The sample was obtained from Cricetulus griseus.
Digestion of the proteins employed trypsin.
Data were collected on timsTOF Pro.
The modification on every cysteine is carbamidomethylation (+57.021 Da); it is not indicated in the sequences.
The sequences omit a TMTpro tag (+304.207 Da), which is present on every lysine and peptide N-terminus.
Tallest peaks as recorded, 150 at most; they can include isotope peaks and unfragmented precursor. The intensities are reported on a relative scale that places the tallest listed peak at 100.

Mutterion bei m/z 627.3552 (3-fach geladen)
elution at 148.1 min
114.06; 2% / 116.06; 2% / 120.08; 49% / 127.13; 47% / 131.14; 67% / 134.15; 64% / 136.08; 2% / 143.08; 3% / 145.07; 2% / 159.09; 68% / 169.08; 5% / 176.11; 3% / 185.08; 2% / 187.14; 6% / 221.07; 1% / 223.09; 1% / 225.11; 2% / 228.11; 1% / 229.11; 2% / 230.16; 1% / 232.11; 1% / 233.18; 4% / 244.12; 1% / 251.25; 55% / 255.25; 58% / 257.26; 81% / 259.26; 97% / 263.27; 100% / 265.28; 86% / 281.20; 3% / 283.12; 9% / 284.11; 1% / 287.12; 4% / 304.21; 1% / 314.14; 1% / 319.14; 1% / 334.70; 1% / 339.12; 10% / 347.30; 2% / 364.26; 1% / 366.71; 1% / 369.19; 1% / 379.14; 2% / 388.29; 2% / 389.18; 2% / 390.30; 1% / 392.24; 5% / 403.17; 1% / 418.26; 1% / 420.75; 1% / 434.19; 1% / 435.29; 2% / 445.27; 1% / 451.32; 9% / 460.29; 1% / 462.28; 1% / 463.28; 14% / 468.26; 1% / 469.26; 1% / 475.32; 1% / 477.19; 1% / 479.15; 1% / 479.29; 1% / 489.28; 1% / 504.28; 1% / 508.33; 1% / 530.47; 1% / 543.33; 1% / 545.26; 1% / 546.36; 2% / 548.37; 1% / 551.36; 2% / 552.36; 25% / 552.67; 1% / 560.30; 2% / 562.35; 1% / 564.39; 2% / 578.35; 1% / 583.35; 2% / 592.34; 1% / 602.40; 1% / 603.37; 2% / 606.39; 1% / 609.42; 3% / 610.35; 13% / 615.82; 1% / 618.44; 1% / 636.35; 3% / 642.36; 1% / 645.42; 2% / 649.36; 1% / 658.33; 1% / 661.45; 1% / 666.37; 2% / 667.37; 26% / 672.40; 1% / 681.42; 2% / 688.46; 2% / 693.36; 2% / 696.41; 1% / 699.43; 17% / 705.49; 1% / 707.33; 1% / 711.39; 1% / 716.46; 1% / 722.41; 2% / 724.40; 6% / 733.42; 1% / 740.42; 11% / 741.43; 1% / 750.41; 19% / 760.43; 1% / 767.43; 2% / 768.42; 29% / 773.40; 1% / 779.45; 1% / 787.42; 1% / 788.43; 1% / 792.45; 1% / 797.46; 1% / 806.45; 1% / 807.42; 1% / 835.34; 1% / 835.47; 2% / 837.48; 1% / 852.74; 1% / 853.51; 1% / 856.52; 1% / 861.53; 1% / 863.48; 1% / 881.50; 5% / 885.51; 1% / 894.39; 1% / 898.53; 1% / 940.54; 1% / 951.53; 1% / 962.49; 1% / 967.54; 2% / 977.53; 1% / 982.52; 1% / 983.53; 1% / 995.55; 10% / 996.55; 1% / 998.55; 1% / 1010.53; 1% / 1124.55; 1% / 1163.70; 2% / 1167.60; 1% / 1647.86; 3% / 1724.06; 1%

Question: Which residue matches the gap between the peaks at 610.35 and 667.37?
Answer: Gap of 57.02 observed, consistent with residue mass 57.02 for glycine (G).

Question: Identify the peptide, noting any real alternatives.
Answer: SAFGTLNWFTK (prob. 99%)

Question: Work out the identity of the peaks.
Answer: 451.32 -> y1; 552.36 -> y2; 699.43 -> y3; 885.51 -> y4; 392.24 -> b1; 463.28 -> b2; 610.35 -> b3; 667.37 -> b4; 768.42 -> b5; 881.50 -> b6; 995.55 -> b7; 681.42 -> y3-H2O; 982.52 -> y5-NH3; 445.27 -> b2-H2O; 592.34 -> b3-H2O; 649.36 -> b4-H2O; 750.41 -> b5-H2O; 863.48 -> b6-H2O; 977.53 -> b7-H2O; 435.29 -> a2; 740.42 -> a5; 853.51 -> a6; 120.08 -> Imm-F; 159.09 -> Imm-W; 127.13 -> reporter; 131.14 -> reporter; 134.15 -> reporter; 741.43 -> a5 isotope; 996.55 -> b7 isotope

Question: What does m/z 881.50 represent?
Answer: For m/z 881.50, the assignment is b6: the first 6 residues (SAFGTL), charge 1+.

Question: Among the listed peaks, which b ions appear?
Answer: b1, b2, b3, b4, b5, b6 and b7.

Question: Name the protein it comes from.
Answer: Anoctamin (Ano6, A0A8C2QCZ7), residues 178 to 188; the same sequence is also encoded elsewhere (other genes: 2).

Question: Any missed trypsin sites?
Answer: None present.